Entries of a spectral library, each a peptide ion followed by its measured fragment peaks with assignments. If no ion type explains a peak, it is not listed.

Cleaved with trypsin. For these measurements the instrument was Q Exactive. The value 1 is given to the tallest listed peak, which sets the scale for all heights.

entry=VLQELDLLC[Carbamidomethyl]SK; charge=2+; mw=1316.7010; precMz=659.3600
MZ | norm. int. | assignment
1105.56 | 0.263 | y9
1088.53 | 0.542 | y9-NH3
1087.54 | 1.000 | y9-H2O
977.50 | 0.779 | y8
959.48 | 0.133 | y8-H2O
848.46 | 0.779 | y7
735.37 | 0.959 | y6
620.35 | 0.577 | y5
507.26 | 0.560 | y4
470.26 | 0.119 | b4
394.18 | 0.977 | y3
376.17 | 0.067 | y3-H2O
371.19 | 0.166 | int(LQE)
342.20 | 0.215 | int(LDL)
341.22 | 0.156 | b3
258.11 | 0.244 | int(QE)
242.15 | 0.150 | int(LQ)
240.10 | 0.101 | int(QE-H2O)
234.15 | 0.229 | y2
230.11 | 0.115 | int(QE-CO)
213.16 | 0.254 | b2
185.17 | 0.812 | a2
147.11 | 0.273 | y1
133.04 | 0.117 | immonium C(cam)
130.09 | 0.135 | y1-NH3
129.10 | 0.257 | y1-H2O
102.06 | 0.066 | immonium E
101.07 | 0.491 | immonium Q
Probability correct: 0.99

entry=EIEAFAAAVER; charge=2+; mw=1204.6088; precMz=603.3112
MZ | norm. int. | assignment
963.49 | 0.739 | y9
945.47 | 0.094 | y9-H2O
834.44 | 0.604 | y8
763.41 | 0.692 | y7
616.34 | 0.839 | y6
545.30 | 0.419 | y5
474.27 | 0.253 | y4
425.20 | 0.110 | b4-H2O
403.23 | 0.085 | y3
386.20 | 0.051 | y3-NH3
372.18 | 0.054 | b3
361.19 | 0.086 | int(AFAA)
354.16 | 0.297 | b3-H2O
348.16 | 0.034 | int(EAF)
330.14 | 0.036 | int(EAF-H2O)
313.18 | 0.023 | int(AAAV)
304.16 | 0.037 | y2
290.15 | 0.091 | int(AFA)
287.13 | 0.091 | y2-NH3
243.13 | 0.220 | b2
229.12 | 0.074 | int(VE)
225.12 | 0.333 | b2-H2O
219.11 | 0.110 | int(AF)
215.14 | 1.000 | a2
214.12 | 0.090 | int(AAA)
201.12 | 0.216 | int(VE-CO)
201.09 | 0.187 | int(EA)
191.12 | 0.078 | int(AF-CO)
175.12 | 0.485 | y1
173.09 | 0.076 | int(EA-CO)
171.11 | 0.034 | int(AV)
158.09 | 0.063 | y1-NH3
143.12 | 0.072 | int(AV-CO)
120.08 | 0.497 | immonium F
112.09 | 0.035 | immonium R-NH3
102.06 | 0.478 | a1
Probability correct: 0.99